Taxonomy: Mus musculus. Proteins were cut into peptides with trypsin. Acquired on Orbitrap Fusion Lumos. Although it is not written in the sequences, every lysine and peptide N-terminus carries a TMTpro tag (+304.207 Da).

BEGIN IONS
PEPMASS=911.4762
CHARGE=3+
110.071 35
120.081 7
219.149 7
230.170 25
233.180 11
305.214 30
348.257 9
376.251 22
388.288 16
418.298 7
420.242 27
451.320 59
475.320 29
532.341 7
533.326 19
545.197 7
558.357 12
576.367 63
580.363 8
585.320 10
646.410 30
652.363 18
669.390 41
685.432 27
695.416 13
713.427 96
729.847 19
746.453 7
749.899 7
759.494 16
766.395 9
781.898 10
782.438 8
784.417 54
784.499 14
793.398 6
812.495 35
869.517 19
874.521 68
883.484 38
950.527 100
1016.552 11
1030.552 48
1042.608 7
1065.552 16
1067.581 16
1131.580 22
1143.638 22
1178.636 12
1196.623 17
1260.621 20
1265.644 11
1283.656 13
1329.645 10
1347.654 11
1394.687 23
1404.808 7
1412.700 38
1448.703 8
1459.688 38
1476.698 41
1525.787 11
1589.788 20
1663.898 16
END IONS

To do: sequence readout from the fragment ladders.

Charge 3+ and m/z 911.4762 put the neutral mass of the precursor at 2731.407 Da.

Reading from the C-terminal end, the y series starts at water plus a proton (19.018):
y1 451.320: +432.302 = K(+304.21)
y ion 669.390: +218.070 = a gap, perhaps A + M(+15.99), or M + S
y ion 784.417: +115.027 = D
y ion 883.484: +99.067 = V
y ion 1030.552: +147.068 = F
y ion 1143.638: +113.086 = L/I
Gap from the last y ion to MH+: 1588.78 = a gap of unknown composition

Beginning at a proton (1.007), read the b ions from the N-terminus:
b1 376.251: +375.244 = A with the terminal +304.21
b2 475.320: +99.069 = V
b3 576.367: +101.047 = T
b4 713.427: +137.060 = H
b5 812.495: +99.068 = V
b6 869.517: +57.022 = G
b7 1016.552: +147.035 = M(+15.99)
b8 1131.580: +115.028 = D
b9 1260.621: +129.041 = E
b10 1347.654: +87.033 = S
b11 1476.698: +129.044 = E
b12 1589.788: +113.090 = L/I

Putting the steps together: AVTHVGM[Oxidation]DESELLFVD[218.070]K. This is not a full sequence. Each L may be isoleucine.

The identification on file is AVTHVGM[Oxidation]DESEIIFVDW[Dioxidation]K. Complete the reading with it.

218.070 Da is W[Dioxidation], whose residues add up to 218.069.
Its calculated mass is 2731.402 Da, and the precursor gives 2731.407.

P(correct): 0.90
Explained peaks: 110.071 H immonium, 120.081 F immonium, 305.214 intact tag, 348.257 a1, 376.251 b1, 451.320 y1, 475.320 b2, 558.357 b3-H2O, 576.367 b3, 652.363 y2-NH3, 669.390 y2, 685.432 a4, 695.416 b4-H2O, 713.427 b4, 729.847 b11-H2O++, 784.417 y3, 784.499 a5, 812.495 b5, 869.517 b6, 883.484 y4, 1016.552 b7, 1030.552 y5, 1067.581 b8-CH4SO, 1131.580 b8, 1143.638 y6, 1196.623 b9-CH4SO, 1260.621 b9, 1283.656 b10-CH4SO, 1329.645 b10-H2O, 1347.654 b10, 1412.700 b11-CH4SO, 1448.703 a11, 1476.698 b11, 1525.787 b12-CH4SO, 1589.788 b12